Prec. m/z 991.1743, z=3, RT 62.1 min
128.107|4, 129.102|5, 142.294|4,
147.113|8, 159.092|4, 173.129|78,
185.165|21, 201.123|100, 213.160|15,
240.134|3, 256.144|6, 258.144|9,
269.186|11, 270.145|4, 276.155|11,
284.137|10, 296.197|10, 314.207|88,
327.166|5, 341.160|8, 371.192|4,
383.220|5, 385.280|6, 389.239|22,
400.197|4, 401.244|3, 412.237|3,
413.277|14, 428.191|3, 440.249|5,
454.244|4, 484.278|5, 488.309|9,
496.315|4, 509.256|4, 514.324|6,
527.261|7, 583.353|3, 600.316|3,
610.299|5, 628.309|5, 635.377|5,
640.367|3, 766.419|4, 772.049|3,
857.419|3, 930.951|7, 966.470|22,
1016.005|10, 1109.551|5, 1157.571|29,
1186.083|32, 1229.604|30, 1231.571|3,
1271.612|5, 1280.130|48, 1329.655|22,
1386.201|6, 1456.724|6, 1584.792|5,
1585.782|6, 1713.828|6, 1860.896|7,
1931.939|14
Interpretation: SIIVTSGPWVAFEQSNFRGEMFVLEK (0.99)
Elemental formula: C137H207N33O39S
Error: +2.1 ppm
Species: Bos taurus
Measured neutral mass: 2970.501 Da
Residues whose order the peaks leave open: S1-I2, P8-W9, S15-E20
Ion assignments: b2 201.123 | b3 314.207 | a2 173.129 | y22^2 1280.130 | y20^2 1186.083 | y21^2 1229.604 | y19^2 1157.571 | y16^2 966.470 | y3 389.239 | y23^2 1329.655 | int IV-CO 185.165 | int IV 213.160 | b4 413.277 | y16 1931.939 | y2 276.155 | y17^2 1016.005 | int PW 284.137 | b3-H2O 296.197 | y4 488.309 | y2-H2O 258.144 | y1 147.113 | int GPW 341.160 | y15^2 930.951 | y15 1860.896 | y24^2 1386.201 | y12 1456.724 | y14 1713.828 | b15-NH3 1585.782 | b5 514.324 | int PW-CO 256.144 | a4 385.280 | y13 1584.792 | y5 635.377 | y22-NH3^2 1271.612 | y1-H2O 129.102 | b5-H2O 496.315 | y6 766.419 | int PWVA 454.244 | Imm-W 159.092 | int SGPW 428.191 | b7-H2O 640.367 | y14^2 857.419

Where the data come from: The sample derives from Bos taurus. Sample details: material: lens cortex (laser capture microdissected). The digest was prepared with trypsin. Instrument: Q Exactive Plus; fragmentation: HCD.